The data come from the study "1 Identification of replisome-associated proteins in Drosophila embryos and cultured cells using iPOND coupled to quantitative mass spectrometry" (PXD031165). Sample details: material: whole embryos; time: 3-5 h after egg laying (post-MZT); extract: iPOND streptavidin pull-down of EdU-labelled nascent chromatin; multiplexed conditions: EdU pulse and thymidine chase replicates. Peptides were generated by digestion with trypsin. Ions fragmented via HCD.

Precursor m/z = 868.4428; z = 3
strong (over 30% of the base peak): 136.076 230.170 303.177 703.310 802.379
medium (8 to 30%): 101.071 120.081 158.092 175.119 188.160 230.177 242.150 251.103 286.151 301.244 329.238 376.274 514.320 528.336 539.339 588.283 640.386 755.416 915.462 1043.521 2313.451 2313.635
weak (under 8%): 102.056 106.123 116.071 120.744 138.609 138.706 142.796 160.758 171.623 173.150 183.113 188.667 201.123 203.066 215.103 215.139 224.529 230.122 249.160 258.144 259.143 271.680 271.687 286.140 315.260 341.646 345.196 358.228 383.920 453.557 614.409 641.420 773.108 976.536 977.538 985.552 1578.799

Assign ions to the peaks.
* 376.274 = y1
* 539.339 = y2
* 640.386 = y3
* 755.416 = y4
* 588.283 = b3
* 703.310 = b4
* 802.379 = b5
* 915.462 = b6
* 1043.521 = b7
* 101.071 = imm(Q)
* 102.056 = imm(E)
* 136.076 = imm(Y)
* 230.170 = whole tag

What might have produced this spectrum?
(+229.16)-NEDDVLQLSDVDYLDTYK(+229.16)
Confidence: 99%

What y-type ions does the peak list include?
y1, y2, y3 and y4.

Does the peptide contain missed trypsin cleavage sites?
Count: 0.

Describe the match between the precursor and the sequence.
Theoretical m/z 868.4425; mass error +0.4 ppm.

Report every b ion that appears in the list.
b3, b4, b5, b6 and b7.